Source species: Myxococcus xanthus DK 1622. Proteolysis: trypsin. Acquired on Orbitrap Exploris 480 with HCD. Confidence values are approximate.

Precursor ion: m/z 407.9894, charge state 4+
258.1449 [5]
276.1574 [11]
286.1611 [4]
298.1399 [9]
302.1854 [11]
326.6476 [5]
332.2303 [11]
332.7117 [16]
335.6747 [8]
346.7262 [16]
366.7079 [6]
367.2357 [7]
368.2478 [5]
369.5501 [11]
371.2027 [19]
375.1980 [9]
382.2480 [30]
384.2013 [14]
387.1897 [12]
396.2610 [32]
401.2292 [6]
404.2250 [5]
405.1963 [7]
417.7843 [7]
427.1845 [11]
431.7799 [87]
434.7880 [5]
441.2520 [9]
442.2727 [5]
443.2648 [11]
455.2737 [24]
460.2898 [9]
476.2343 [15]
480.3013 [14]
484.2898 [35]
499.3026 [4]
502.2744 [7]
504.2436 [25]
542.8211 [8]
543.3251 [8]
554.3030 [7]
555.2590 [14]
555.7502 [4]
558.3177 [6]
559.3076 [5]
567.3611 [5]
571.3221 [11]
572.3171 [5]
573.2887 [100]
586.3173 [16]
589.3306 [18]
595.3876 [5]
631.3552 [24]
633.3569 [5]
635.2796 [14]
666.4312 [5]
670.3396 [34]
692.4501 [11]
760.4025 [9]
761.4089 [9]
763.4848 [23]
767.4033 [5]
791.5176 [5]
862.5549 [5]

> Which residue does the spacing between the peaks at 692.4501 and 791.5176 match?
Gap of 99.0675 observed, consistent with residue mass 99.0684 for valine (V).

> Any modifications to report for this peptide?
No, there is none to report.

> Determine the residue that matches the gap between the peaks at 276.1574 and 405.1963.
The residue matching the gap of 129.0389 is glutamate (E), residue mass 129.0426.

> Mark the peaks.
276.1574 = y2, 405.1963 = y3, 476.2343 = y4, 573.2887 = y5, 670.3396 = y6, 335.6747 = y6++, 767.4033 = y7, 384.2013 = y7++, 692.4501 = b7, 346.7262 = b7++, 791.5176 = b8, 396.2610 = b8++, 862.5549 = b9, 431.7799 = b9++, 480.3013 = b10++, 258.1449 = y2-H2O, 387.1897 = y3-H2O, 375.1980 = y7-H2O++, 558.3177 = y11-H2O++, 298.1399 = internal-PAE, 367.2357 = internal-APVV, 427.1845 = internal-PAEE

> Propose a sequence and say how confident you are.
KKAPAPVVAPPPAEEK
Certainty: 0.99
Probably mixed in: VRDLFEQGKK (3+), giving 332.2303 = y3, 371.2027 = b3, 460.2898 = y4, 484.2898 = b4, 589.3306 = y5, 631.3552 = b5, 760.4025 = b6